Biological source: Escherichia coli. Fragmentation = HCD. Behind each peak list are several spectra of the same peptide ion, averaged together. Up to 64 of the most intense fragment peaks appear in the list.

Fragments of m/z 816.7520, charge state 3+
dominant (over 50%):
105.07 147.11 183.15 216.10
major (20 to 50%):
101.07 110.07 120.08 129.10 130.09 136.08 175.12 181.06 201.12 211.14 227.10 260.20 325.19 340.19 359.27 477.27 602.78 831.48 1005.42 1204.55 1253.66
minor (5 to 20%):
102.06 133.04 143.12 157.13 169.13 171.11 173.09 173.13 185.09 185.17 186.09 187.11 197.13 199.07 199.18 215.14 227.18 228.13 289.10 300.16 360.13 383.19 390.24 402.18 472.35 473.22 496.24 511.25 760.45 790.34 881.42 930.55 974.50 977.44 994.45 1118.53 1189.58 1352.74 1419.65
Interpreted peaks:
101.07: Imm-Q
102.06: Imm-E
129.10: y1-H2O
130.09: y1-NH3
133.04: Imm-C(cam)
147.11: y1
199.07: b2-NH3
216.10: b2
260.20: y2
325.19: int. PLN
359.27: y3
360.13: int. AC[Carbamidomethyl]Q
402.18: int. C[Carbamidomethyl]QL
472.35: y4
473.22: int. AC[Carbamidomethyl]QL
760.45: y6
831.48: y7
930.55: y8
977.44: a9
1005.42: b9
1419.65: b13
Best candidate: SQPLNADQELVSDVVAC[Carbamidomethyl]QLVIK plus a sodium ion in place of a proton (+21.982 Da), site not determined
Confidence: 0.99
Protein match: Uncharacterized protein YecJ (yecJ, P0AD10)
Location: 2-23